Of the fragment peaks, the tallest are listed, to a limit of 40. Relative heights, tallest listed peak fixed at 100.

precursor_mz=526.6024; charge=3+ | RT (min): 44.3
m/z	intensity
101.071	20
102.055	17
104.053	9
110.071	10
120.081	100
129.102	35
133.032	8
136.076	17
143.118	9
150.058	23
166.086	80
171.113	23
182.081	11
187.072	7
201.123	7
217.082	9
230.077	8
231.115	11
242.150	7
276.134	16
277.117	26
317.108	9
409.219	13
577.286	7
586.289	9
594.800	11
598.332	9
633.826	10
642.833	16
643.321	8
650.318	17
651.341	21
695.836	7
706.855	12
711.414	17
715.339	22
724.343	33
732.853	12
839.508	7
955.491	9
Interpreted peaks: 101.071 immonium Q, 102.055 immonium E, 120.081 immonium F, 143.118 a2, 166.086 y1, 171.113 b2, 217.082 int(SE), 230.077 int(ND), 242.150 b3, 276.134 y2-H2O, 277.117 y2-NH3, 317.108 int(NDS), 633.826 b12-H2O 2+, 642.833 b12 2+, 695.836 y12-NH3 2+, 706.855 b13 2+, 711.414 b7, 724.343 y13-NH3 2+, 732.853 y13 2+, 839.508 b8
Ranking:
  LGALREAKNDSEQF 0.99
Chemical formula: C67H108N20O24; Calculated mass: 1576.7845 Da; Error: +0.5 ppm; Matched intensity: 62%; Protein: Neurochondrin (NCDN, Q9UBB6); Organism: Homo sapiens

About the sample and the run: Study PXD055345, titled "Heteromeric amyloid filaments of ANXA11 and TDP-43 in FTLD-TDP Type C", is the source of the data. Species: Homo sapiens. Recorded for this sample: material: prefrontal cortex, sarkosyl-insoluble filament extract; clinical group: FTLD-TDP type C; extract: sarkosyl-insoluble, chymotrypsin digest; fraction: 1. Protein digestion was performed with chymotrypsin. Spectra were recorded on Q Exactive Plus using HCD fragmentation.